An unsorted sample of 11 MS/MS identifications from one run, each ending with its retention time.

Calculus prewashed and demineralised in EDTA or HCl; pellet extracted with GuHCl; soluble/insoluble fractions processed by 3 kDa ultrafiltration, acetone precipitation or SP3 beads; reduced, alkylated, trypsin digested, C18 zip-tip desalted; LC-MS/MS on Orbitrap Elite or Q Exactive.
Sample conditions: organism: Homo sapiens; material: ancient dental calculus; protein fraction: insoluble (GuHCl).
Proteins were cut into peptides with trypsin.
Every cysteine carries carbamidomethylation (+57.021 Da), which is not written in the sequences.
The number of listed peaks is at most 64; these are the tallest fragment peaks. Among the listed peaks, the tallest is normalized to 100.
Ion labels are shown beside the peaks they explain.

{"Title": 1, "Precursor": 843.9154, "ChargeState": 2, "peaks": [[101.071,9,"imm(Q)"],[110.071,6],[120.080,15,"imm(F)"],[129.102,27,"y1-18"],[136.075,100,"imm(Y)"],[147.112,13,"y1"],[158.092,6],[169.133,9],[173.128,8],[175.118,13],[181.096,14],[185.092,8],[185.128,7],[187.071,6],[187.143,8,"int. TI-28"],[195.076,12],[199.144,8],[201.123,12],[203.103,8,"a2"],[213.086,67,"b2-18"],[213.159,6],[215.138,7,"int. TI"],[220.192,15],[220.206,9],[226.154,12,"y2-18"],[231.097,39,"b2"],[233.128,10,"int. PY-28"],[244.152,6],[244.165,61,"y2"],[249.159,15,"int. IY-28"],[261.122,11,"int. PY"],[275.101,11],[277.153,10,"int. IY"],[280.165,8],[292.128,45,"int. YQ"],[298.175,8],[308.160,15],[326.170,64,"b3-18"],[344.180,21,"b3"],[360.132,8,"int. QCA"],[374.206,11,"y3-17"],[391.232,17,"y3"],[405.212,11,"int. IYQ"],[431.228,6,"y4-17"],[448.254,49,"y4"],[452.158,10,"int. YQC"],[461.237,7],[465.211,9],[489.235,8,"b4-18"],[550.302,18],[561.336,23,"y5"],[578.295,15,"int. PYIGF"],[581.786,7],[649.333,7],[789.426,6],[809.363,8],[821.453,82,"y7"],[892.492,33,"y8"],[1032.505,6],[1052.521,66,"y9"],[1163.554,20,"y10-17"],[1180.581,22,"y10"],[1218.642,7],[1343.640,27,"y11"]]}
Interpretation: ETIYQCAPYIGFPK, almost certain
Elution time: 42.6 minutes

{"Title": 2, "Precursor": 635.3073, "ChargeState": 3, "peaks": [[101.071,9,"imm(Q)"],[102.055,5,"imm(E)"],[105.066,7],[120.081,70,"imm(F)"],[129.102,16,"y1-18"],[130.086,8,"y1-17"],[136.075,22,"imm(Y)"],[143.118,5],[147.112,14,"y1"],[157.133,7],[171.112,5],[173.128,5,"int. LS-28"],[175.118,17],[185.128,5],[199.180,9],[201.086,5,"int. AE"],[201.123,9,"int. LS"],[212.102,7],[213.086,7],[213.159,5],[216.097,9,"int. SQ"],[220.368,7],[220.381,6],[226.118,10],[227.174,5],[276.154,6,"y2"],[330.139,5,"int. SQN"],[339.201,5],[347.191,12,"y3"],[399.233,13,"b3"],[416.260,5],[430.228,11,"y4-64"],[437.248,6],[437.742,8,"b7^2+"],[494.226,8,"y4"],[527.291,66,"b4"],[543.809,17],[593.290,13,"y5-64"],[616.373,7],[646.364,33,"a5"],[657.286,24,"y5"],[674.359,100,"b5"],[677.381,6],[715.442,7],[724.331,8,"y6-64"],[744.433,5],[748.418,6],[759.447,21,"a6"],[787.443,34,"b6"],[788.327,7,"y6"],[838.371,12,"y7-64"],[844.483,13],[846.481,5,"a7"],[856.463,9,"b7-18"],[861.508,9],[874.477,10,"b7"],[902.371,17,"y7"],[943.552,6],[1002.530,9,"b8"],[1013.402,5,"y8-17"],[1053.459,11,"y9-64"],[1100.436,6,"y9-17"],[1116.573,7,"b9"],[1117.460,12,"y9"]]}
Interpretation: RIEQFLSQNMYM[+15.9949]AEK, almost certain
Elution time: 32.2 minutes

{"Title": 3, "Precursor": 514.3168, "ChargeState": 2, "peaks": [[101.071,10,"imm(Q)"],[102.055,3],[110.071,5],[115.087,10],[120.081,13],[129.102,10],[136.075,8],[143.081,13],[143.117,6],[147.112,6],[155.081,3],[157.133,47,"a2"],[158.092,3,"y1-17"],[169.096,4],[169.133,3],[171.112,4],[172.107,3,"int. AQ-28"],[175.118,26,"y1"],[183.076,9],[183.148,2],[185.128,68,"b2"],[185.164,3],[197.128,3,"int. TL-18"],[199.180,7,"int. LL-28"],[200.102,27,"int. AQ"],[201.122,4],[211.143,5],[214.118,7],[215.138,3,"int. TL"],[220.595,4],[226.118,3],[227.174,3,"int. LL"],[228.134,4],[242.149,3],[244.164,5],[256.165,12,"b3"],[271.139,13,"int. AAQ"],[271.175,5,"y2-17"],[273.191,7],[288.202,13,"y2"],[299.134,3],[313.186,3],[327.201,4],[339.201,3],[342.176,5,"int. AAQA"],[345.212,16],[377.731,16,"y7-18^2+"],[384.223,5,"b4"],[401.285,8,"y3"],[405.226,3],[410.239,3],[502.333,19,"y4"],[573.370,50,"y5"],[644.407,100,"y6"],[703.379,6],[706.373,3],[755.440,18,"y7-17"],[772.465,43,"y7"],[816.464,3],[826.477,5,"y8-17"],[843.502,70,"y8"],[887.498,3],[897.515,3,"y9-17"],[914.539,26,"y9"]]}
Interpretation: LAAQAATLLR, almost certain
Further peaks fit a co-eluting peptide: AAALNMIPTK, charge 2, m/z 515.29; its peaks: b2 143.081, y1 147.112, b3 214.118, b4 327.201, y3 345.212, y6 703.379, y7 816.464, y8 887.498
Elution time: 26.7 minutes

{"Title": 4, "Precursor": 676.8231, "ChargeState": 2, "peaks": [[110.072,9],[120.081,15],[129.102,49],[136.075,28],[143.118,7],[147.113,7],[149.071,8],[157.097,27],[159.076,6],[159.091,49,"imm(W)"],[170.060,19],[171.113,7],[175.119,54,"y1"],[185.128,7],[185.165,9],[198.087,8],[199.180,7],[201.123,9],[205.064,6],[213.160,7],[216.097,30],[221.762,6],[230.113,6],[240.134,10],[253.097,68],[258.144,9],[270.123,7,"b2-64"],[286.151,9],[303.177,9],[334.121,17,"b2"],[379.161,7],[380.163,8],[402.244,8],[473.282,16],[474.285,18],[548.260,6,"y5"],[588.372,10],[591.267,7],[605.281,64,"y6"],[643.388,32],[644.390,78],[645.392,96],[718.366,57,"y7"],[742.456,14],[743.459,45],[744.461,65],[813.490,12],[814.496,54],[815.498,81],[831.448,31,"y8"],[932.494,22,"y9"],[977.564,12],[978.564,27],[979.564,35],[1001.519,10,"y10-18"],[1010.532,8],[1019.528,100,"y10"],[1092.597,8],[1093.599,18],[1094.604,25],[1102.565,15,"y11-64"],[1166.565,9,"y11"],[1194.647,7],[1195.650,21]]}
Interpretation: WM[+15.9949]STLLGCAAAR, highly likely
Elution time: 31.8 minutes

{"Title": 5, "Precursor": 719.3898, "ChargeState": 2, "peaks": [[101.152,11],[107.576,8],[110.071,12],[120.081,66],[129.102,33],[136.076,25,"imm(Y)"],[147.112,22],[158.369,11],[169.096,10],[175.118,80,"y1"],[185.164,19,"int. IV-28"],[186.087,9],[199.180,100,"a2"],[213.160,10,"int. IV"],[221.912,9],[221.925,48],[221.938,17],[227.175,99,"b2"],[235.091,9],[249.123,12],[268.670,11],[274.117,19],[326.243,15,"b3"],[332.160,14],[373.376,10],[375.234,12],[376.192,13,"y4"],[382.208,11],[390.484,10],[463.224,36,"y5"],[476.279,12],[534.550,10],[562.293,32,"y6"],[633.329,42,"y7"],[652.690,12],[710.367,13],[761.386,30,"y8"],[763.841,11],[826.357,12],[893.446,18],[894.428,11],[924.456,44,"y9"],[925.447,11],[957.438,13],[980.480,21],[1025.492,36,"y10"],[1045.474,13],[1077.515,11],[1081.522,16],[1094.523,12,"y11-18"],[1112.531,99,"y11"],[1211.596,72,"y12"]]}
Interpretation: LIVSTYQAVSGSGR, almost certain
Elution time: 27.2 minutes

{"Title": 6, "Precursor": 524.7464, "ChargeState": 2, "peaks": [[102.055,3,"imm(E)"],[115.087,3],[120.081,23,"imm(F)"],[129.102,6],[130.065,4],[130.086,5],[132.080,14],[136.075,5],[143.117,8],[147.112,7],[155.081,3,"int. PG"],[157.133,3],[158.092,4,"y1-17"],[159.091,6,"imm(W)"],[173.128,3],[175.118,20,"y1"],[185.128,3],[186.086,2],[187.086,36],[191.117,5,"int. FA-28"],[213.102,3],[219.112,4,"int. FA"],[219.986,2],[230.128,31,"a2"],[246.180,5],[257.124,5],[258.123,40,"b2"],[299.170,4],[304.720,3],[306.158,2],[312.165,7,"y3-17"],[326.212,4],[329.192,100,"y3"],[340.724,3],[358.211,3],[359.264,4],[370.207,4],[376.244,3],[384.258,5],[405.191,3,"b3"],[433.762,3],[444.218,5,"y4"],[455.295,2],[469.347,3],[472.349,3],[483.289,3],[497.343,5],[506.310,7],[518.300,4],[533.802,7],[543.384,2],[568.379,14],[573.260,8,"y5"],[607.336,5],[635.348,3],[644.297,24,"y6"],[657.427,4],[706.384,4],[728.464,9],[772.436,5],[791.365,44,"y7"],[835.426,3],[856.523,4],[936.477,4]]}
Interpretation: AWFAEDPGR, almost certain
Further peaks fit a co-eluting peptide: RRPIITEAEFLAR, charge 3, m/z 524.64; its peaks: y4 506.310, y5 635.348, y6 706.384, y7 835.426, y8 936.477
Elution time: 29.0 minutes

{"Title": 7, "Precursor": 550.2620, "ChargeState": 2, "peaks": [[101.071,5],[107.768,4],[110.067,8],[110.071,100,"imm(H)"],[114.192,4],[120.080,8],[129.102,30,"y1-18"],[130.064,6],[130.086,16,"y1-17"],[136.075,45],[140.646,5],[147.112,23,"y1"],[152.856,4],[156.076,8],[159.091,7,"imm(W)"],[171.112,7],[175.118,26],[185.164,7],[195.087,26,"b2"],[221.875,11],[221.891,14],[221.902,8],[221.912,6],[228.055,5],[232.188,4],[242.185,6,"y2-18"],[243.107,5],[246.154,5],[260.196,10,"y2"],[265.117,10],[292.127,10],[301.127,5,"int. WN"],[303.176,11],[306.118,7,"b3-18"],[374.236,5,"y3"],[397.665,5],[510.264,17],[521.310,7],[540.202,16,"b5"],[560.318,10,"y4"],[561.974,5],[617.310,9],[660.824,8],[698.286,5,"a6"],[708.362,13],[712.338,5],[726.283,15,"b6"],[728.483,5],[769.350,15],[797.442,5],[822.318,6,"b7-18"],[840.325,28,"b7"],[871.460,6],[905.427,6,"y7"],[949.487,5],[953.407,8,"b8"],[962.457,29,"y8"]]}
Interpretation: HGESEWNLK, almost certain
Elution time: 15.0 minutes

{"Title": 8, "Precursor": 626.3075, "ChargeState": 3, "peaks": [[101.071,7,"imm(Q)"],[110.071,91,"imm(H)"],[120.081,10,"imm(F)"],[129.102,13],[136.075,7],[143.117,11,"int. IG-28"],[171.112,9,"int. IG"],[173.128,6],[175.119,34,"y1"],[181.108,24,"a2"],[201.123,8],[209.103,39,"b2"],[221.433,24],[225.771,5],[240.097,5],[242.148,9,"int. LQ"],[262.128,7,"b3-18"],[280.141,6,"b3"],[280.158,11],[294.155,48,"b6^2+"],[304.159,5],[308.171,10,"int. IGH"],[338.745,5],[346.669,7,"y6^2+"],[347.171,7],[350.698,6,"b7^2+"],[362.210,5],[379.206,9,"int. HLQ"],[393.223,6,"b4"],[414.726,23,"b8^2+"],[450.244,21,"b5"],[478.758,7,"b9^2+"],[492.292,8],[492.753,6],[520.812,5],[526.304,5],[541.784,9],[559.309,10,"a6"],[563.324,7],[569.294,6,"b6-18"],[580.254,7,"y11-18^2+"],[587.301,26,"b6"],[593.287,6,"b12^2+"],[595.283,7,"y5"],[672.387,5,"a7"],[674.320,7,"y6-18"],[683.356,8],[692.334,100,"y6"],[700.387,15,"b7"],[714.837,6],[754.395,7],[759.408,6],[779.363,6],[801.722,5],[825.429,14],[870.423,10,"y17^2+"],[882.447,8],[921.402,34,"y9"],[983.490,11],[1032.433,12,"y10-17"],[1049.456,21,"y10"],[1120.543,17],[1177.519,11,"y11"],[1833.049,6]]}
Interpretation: HAAIGHLQQGGDPSAFDR, almost certain
Elution time: 18.0 minutes

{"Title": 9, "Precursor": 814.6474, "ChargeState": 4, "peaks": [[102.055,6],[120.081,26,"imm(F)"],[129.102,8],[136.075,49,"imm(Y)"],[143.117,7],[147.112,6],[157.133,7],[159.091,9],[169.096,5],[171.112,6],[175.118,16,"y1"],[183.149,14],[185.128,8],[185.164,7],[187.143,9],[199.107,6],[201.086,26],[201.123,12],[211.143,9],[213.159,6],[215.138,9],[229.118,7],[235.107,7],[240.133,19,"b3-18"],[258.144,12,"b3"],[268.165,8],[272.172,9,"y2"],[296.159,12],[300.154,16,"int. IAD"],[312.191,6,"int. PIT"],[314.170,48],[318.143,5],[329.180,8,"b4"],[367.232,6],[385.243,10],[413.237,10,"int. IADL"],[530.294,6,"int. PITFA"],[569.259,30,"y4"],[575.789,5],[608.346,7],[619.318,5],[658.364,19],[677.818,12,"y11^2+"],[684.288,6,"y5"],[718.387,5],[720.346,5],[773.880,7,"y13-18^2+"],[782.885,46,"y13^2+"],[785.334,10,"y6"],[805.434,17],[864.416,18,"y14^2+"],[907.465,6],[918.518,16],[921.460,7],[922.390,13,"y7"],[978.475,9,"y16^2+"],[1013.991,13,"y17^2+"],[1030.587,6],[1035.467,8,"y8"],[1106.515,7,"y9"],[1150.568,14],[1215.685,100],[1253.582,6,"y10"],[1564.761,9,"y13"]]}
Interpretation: GSLAMSAYAYTIADLYPITFALHTDHCPR, almost certain
Elution time: 49.7 minutes

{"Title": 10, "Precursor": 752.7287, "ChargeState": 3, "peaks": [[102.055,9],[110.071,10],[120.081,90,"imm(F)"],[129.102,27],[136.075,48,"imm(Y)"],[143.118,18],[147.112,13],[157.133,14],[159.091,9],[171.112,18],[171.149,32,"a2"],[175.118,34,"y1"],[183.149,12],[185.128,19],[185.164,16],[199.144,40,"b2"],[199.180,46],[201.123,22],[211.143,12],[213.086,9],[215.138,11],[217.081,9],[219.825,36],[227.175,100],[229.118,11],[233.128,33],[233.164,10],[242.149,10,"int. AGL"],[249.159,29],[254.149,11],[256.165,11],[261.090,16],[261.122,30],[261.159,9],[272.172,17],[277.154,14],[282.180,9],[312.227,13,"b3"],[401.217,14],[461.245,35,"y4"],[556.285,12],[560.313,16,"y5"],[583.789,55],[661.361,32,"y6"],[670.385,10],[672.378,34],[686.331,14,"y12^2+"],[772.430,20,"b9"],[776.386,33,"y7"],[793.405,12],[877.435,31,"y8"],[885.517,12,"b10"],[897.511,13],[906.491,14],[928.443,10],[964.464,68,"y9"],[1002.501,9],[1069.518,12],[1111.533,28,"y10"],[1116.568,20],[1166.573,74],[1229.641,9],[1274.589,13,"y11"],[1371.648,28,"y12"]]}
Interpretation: VVIFGAGAGLPYFSTDTVSAQR, almost certain
Elution time: 47.3 minutes

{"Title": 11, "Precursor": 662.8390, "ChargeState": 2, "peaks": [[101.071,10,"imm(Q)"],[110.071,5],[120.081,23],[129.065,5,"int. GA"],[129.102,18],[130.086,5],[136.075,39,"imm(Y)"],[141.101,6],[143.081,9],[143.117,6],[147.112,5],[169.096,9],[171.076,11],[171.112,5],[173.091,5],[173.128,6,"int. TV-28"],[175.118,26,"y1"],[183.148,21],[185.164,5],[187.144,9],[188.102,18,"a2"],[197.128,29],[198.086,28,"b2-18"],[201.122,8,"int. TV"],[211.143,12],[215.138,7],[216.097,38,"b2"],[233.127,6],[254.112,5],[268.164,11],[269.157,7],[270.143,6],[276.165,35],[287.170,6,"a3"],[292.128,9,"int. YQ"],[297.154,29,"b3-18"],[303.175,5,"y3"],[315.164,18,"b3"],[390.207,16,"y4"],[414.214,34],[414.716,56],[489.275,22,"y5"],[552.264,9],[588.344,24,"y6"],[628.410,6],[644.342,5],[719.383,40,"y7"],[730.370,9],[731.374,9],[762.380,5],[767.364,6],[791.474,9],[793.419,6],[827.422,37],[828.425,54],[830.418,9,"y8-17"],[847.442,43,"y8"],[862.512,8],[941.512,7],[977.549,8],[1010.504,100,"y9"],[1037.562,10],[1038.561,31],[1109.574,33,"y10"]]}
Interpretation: NTVYQMVVSGAR, almost certain
Elution time: 34.7 minutes